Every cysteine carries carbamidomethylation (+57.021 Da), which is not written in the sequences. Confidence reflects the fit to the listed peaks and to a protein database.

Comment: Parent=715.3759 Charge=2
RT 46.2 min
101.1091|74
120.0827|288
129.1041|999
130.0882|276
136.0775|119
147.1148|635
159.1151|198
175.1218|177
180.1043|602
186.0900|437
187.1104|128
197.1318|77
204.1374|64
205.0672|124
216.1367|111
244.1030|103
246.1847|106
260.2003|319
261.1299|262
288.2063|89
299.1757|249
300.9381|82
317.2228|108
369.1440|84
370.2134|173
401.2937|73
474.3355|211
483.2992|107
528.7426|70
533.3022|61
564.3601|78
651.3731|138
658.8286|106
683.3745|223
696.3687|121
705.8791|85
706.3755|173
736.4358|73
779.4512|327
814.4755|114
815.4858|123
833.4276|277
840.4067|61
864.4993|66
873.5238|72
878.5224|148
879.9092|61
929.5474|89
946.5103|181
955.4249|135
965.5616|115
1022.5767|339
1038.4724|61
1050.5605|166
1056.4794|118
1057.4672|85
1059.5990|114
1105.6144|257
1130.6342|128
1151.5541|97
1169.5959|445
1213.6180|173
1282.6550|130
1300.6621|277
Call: LM(+15.99)M(+15.99)GSVSQYIIR
Estimated confidence: 0.99
Precursor error: +18.7 ppm | Explained intensity: 21% | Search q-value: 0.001 | Residues the ladder does not order: S7-Q8
Ions assigned: {"Y immonium": 136.08, "y1": 175.12, "b2-CH4SO": 197.13, "b2": 261.13, "y2": 288.21, "y3": 401.29, "y4": 564.36, "y11++": 658.83, "precursor-CH4SO++": 683.37, "y6": 779.45, "y7": 878.52, "y8": 965.56, "y9": 1022.58, "y10-CH4SO": 1105.61}

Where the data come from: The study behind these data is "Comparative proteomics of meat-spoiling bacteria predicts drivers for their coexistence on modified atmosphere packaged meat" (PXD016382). Sample conditions: material: bacterial cells; medium: meat simulation medium; time: exponential growth phase. Digestion was done with trypsin. Instrument used: Q Exactive HF-X. Fragmentation used: HCD.